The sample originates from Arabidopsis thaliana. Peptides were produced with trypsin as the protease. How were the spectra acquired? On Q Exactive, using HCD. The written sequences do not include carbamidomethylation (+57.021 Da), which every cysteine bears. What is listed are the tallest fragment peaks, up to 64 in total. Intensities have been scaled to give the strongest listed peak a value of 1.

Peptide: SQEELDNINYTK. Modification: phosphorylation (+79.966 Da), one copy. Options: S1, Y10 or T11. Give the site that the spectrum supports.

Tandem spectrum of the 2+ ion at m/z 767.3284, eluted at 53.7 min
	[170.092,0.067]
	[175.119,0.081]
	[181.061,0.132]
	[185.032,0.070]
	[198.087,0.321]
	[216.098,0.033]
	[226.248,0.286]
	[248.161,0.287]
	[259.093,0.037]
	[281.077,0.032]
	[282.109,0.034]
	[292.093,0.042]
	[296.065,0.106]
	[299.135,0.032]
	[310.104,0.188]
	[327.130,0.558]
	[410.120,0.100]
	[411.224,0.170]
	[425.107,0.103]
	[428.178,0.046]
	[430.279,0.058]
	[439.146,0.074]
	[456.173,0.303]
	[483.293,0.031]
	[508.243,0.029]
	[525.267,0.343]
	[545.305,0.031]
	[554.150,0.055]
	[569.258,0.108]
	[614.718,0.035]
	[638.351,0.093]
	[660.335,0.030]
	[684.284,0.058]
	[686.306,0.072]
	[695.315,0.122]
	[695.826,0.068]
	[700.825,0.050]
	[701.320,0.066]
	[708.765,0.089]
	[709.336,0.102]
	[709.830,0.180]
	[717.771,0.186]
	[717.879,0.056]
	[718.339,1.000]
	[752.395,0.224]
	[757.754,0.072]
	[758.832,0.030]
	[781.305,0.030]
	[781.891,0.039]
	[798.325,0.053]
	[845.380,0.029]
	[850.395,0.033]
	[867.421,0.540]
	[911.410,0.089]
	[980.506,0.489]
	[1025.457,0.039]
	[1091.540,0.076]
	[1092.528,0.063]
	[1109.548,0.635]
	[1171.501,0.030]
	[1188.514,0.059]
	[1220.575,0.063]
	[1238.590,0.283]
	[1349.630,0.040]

The location is S1: S(ph)QEELDNINYTK. The ion evidence from y(7) at 867.421, y(8) at 980.506 and y(9) at 1109.548 matches a modified S1 and not a modification on Y10. Take y(7) at 867.421, y(8) at 980.506 and y(9) at 1109.548: this evidence fits S1 and not T11.

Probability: 99%
Peak labels: [(248.161, "y(2)"), (411.224, "y(3)"), (525.267, "y(4)"), (638.351, "y(5)"), (752.395, "y(6)"), (867.421, "y(7)"), (980.506, "y(8)"), (1109.548, "y(9)"), (1238.590, "y(10)"), (296.065, "b(2)"), (425.107, "b(3)"), (554.150, "b(4)"), (508.243, "y(4)-NH3"), (850.395, "y(7)-NH3"), (1091.540, "y(9)-H2O"), (1092.528, "y(9)-NH3"), (1220.575, "y(10)-H2O"), (1349.630, "y(11)-NH3"), (198.087, "b(2)-H3PO4"), (327.130, "b(3)-H3PO4"), (456.173, "b(4)-H3PO4"), (569.258, "b(5)-H3PO4"), (684.284, "b(6)-H3PO4"), (798.325, "b(7)-H3PO4"), (911.410, "b(8)-H3PO4"), (1025.457, "b(9)-H3PO4"), (1188.514, "b(10)-H3PO4"), (718.339, "prec-H3PO4 2+"), (259.093, "int(EE)")]